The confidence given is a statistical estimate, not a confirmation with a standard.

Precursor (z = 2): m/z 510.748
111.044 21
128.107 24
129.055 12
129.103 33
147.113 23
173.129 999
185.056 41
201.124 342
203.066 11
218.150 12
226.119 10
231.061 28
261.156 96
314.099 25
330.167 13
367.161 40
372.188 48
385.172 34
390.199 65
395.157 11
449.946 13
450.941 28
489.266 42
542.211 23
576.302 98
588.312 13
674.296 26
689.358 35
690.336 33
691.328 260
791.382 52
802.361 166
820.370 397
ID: SLEN[Deamidated]SVENK
Probability: 99%
Next best: n/a
Mods: deamidation on N4; Chemical formula: C41H69N11O19; Calculated mass: 1019.4771 Da; Bonds covered: 7 of 8; Protein: Signaling lymphocytic activation molecule (SLAMF1, Q13291); Position in protein: 69-77; Measured neutral mass: 1019.481 Da; Order not shown by the fragments: S1-L2
What each peak is:
111.044 21 ?
128.107 24 ?
129.055 12 ?
129.103 33 y1-H2O
147.113 23 y1
173.129 999 a2
185.056 41 internal-N[Deamidated]S-H2O
201.124 342 b2
203.066 11 internal-N[Deamidated]S
218.150 12 ?
226.119 10 ?
231.061 28 ?
261.156 96 y2
314.099 25 ?
330.167 13 b3
367.161 40 ?
372.188 48 y3-H2O
385.172 34 ?
390.199 65 y3
395.157 11 ?
449.946 13 ?
450.941 28 ?
489.266 42 y4
542.211 23 ?
576.302 98 y5
588.312 13 ?
674.296 26 y6-NH3
689.358 35 ?
690.336 33 ?
691.328 260 y6
791.382 52 ?
802.361 166 y7-H2O
820.370 397 y7

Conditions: Organism: Homo sapiens. Enzyme: trypsin. Fragmentation technique: HCD.